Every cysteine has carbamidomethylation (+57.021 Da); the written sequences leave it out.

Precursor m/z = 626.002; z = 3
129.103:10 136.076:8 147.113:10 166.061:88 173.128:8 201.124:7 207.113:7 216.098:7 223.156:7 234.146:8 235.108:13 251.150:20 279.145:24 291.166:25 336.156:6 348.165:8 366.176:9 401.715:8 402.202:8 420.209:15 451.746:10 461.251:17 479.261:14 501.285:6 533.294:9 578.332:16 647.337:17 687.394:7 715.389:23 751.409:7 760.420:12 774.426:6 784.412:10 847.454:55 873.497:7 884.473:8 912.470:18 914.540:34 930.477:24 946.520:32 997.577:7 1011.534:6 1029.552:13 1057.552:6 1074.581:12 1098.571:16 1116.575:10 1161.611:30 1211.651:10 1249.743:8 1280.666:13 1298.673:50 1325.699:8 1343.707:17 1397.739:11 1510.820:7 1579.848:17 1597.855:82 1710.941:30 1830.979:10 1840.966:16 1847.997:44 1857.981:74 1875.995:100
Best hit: [+27.9949]-HISLVHSQVSLNIEGSK
How sure: very likely, 85%
Other possibilities: something else [long shot, 15%]
Explained intensity: 77%; Bonds covered: 16 of 16; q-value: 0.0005; Measured neutral mass: 1874.984 Da
Marked peaks: 129.10 is y1-H2O; 147.11 is y1; 166.06 is b1; 173.13 is internal IS-CO; 201.12 is internal IS; 216.10 is internal SQ; 234.15 is y2; 251.15 is a2; 279.15 is b2; 291.17 is y3; 348.17 is b3-H2O; 366.18 is b3; 401.72 is b7++; 402.20 is y4-H2O; 420.21 is y4; 461.25 is b4-H2O; 479.26 is b4; 533.29 is y5; 578.33 is b5; 647.34 is y6; 687.39 is a6; 715.39 is b6; 760.42 is y7; 784.41 is b7-H2O; 847.45 is y8; 912.47 is b8-H2O; 930.48 is b8; 946.52 is y9; 1011.53 is b9-H2O; 1029.55 is b9; 1057.55 is y10-NH3; 1074.58 is y10; 1098.57 is b10-H2O; 1116.58 is b10; 1161.61 is y11; 1211.65 is b11-H2O; 1280.67 is y12-H2O; 1298.67 is y12; 1325.70 is b12-H2O; 1343.71 is b12; 1397.74 is y13; 1510.82 is y14; 1579.85 is y15-H2O; 1597.86 is y15; 1710.94 is y16; 1876.00 is prec

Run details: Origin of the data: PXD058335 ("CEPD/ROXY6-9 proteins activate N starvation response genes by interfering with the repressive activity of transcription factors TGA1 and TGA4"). Sample origin: Arabidopsis thaliana. The sample: strain: Col-0; material: root; treatment: biotin 150 µM, 1 h; extract: streptavidin pull-down of biotinylated proteins. Cleaved with trypsin. Tandem mass spectra were obtained on Q Exactive HF. Fragment peaks have been charge-reduced to 1+ wherever their charge could be determined.